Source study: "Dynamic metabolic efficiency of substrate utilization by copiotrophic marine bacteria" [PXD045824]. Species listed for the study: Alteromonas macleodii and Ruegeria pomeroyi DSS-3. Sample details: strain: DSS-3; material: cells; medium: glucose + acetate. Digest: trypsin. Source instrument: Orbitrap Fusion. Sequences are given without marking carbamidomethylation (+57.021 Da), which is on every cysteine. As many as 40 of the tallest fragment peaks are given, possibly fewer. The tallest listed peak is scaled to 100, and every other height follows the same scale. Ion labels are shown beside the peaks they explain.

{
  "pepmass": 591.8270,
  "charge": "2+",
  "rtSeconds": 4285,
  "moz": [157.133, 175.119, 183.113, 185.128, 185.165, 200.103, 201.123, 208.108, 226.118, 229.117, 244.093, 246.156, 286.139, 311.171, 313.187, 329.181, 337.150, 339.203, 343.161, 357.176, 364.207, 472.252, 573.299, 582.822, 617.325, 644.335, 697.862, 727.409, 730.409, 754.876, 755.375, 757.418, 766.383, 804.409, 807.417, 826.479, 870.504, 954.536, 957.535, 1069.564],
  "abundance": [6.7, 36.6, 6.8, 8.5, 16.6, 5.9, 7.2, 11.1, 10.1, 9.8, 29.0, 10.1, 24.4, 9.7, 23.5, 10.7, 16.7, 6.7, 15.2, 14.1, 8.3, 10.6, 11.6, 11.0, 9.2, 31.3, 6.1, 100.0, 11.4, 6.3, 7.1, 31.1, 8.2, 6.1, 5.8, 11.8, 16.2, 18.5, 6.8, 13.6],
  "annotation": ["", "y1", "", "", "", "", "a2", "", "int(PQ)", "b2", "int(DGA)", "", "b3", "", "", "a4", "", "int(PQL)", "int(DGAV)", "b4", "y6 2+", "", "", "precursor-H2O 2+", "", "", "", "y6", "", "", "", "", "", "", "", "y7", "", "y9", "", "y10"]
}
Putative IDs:
1. IDGAVPQLVDR 99%
Mods: none
Monoisotopic mass: 1181.6404 Da
Error: -0.8 ppm
Intensity explained: 54%
Backbone bonds with an ion: 6 of 10
Source protein: Strictosidine synthase family protein (SPO3026, Q5LP26)
Taxon: Ruegeria pomeroyi
Precursor neutral mass: 1181.639 Da
Order not shown by the fragments: P6-D10